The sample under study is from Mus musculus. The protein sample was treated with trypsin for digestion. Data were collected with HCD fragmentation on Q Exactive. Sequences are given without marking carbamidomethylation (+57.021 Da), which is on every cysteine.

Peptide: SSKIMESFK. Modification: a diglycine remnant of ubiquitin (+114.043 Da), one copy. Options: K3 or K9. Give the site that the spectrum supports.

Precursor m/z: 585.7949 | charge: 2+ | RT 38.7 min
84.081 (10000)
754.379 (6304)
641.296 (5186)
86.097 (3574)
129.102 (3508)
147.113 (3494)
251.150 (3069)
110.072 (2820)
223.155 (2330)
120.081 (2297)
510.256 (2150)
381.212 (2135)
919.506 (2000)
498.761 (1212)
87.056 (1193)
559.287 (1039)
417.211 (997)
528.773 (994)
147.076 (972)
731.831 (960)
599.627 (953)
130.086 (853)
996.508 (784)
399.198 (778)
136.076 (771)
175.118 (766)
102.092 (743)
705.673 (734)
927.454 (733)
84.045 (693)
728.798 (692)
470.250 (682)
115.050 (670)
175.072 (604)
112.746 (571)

K3 bears the modification, and the peptide is SSK[+114.0429]IMESFK. Judged by y1 at 147.113, y5 at 641.296 and y6 at 754.379, the fit is to K3 and not to K9.

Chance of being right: 0.99
Explained peaks:
84.045: immonium E-H2O
84.081: immonium K-NH3
86.097: immonium L/I
120.081: immonium F
129.102: y1-H2O
130.086: y1-NH3
147.076: a2
147.113: y1
175.072: b2
381.212: y3
399.198: b3-H2O
417.211: b3
498.761: y7(2+)
510.256: y4
641.296: y5
754.379: y6
996.508: y7